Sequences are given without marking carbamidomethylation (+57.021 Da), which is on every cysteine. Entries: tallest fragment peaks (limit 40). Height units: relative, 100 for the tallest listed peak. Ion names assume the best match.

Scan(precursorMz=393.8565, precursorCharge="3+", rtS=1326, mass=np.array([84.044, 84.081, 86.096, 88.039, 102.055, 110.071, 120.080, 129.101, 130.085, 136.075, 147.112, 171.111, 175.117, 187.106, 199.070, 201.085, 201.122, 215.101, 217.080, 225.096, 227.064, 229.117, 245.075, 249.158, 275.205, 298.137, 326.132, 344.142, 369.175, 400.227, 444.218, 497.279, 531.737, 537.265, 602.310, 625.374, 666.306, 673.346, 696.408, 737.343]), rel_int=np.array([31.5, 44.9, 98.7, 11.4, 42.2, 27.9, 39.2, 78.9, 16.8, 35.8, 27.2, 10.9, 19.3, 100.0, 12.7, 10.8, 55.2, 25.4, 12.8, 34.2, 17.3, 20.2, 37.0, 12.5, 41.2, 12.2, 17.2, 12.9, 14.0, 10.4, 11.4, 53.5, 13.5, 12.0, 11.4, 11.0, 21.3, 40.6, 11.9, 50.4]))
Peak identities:
147.112 y1
275.205 y2
537.265 y4
666.306 y5
737.343 y6
369.175 y6^2
229.117 b2
344.142 b3
129.101 y1-18
130.085 y1-17
187.106 y3-17^2
602.310 y5-64
673.346 y6-64
531.737 y9-18^2
326.132 b3-18
201.122 a2
84.044 Imm-E-18
84.081 Imm-K-17
88.039 Imm-D
102.055 Imm-E
Peptide candidates:
1. VEDVAEM(ox)DKK (high, 99%)
Modified residues: oxidation on M7
Molecular formula: C48H82N12O20S
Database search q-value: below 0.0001
Protein: Alpha-1,4 glucan phosphorylase (PYGL, A0A671WE08)
Residues: 714-723
Taxon: Sparus aurata

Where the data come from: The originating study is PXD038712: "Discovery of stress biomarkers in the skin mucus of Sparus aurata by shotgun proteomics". The sample was obtained from Sparus aurata. Enzymatic digestion was performed using trypsin. The instrument was Q Exactive.